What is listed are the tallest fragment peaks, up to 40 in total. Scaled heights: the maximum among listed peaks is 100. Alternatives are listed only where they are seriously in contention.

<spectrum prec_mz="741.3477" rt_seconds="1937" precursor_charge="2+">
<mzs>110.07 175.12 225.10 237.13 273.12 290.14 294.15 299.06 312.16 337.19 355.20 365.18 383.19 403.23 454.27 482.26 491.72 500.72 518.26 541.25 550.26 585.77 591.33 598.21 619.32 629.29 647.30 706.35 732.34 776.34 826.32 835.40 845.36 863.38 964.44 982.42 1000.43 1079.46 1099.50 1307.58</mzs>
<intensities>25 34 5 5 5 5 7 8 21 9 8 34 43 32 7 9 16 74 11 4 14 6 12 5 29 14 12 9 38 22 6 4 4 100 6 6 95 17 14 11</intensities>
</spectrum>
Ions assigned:
immonium H	110.07
y1	175.12
int(HS)	225.10
int(VH)	237.13
y2-NH3	273.12
y2	290.14
b3-H2O	294.15
b3	312.16
a4	355.20
b4-H2O	365.18
b4	383.19
y3	403.23
a5	454.27
b5	482.26
y8-H2O^2	491.72
y8^2	500.72
y4	518.26
y9-H2O^2	541.25
y9^2	550.26
y10^2	585.77
a6	591.33
b6	619.32
y11^2	629.29
y5	647.30
b7	706.35
precursor-H2O^2	732.34
y6	776.34
b8	835.40
y7-H2O	845.36
y7	863.38
b9	964.44
y8-H2O	982.42
y8	1000.43
b10	1079.46
y9	1099.50
b12	1307.58
Proposed peptides:
1. [Gln->pyro-Glu]-QISAVHSEEDIDR (prob. 0.99)
Mods: cyclisation to pyroglutamate on the N-terminus | Formula: C61H96N18O25 | Mass error: +1.0 ppm | Observed mass: 1480.681 Da | Residues whose order the peaks leave open: Q1-I2

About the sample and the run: The biological material was derived from Homo sapiens. Ions fragmented via HCD.